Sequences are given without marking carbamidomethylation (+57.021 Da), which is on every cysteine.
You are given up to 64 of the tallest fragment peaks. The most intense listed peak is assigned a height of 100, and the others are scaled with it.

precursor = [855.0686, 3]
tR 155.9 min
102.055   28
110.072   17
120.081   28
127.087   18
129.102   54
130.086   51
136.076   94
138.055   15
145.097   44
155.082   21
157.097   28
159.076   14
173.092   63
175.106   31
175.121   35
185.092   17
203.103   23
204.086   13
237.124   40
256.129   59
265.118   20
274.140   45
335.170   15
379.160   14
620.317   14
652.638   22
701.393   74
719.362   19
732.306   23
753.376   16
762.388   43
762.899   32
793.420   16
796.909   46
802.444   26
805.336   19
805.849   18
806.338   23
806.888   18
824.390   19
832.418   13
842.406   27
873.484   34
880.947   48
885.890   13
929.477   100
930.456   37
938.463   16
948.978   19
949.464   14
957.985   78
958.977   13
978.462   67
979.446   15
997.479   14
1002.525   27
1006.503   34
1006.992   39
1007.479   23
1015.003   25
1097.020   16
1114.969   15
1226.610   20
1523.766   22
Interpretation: TATYNGPPAS[+79.9663]PSLSHEATPLSQTR
Certainty: 98%
Mass error: +3.4 ppm | Cleavages seen: 11 of 23 | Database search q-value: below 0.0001 | Source protein: MAP/microtubule affinity-regulating kinase 3 (MARK3, P27448) | Position in protein: 574-597 | Taxon: Homo sapiens | Precursor neutral mass: 2562.184 Da
Peak labels:
102.055   28 "Imm-E"
110.072   17 "Imm-H"
120.081   28 "unassigned"
127.087   18 "unassigned"
129.102   54 "unassigned"
130.086   51 "unassigned"
136.076   94 "Imm-Y"
138.055   15 "unassigned"
145.097   44 "a2"
155.082   21 "b2-H2O"
157.097   28 "internal PS-CO"
159.076   14 "unassigned"
173.092   63 "b2"
175.106   31 "unassigned"
175.121   35 "y1"
185.092   17 "internal PS"
203.103   23 "unassigned"
204.086   13 "unassigned"
237.124   40 "y4-H2O²⁺"
256.129   59 "b3-H2O"
265.118   20 "internal TY"
274.140   45 "b3"
335.170   15 "unassigned"
379.160   14 "internal TYN"
620.317   14 "unassigned"
652.638   22 "unassigned"
701.393   74 "y6"
719.362   19 "unassigned"
732.306   23 "unassigned"
753.376   16 "y14-H2O²⁺"
762.388   43 "y14²⁺"
762.899   32 "unassigned"
793.420   16 "unassigned"
796.909   46 "y15-H3PO4²⁺"
802.444   26 "y7"
805.336   19 "unassigned"
805.849   18 "unassigned"
806.338   23 "unassigned"
806.888   18 "unassigned"
824.390   19 "unassigned"
832.418   13 "y16-H3PO4²⁺"
842.406   27 "unassigned"
873.484   34 "y8"
880.947   48 "y17-H3PO4²⁺"
885.890   13 "unassigned"
929.477   100 "y18-H3PO4²⁺"
930.456   37 "unassigned"
938.463   16 "unassigned"
948.978   19 "unassigned"
949.464   14 "unassigned"
957.985   78 "y19-H3PO4²⁺"
958.977   13 "unassigned"
978.462   67 "y18²⁺"
979.446   15 "unassigned"
997.479   14 "unassigned"
1002.525   27 "y9"
1006.503   34 "unassigned"
1006.992   39 "y19²⁺"
1007.479   23 "unassigned"
1015.003   25 "y20-H3PO4²⁺"
1097.020   16 "unassigned"
1114.969   15 "unassigned"
1226.610   20 "y11"
1523.766   22 "y14"

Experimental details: This sample is of Homo sapiens origin. Experimental condition: health: multiple myeloma; strain: AMO-1; extract: phosphopeptide enrichment (Fe3+-IMAC). Proteolytic enzyme: trypsin. Instrument: Q Exactive Plus (fragmentation by HCD).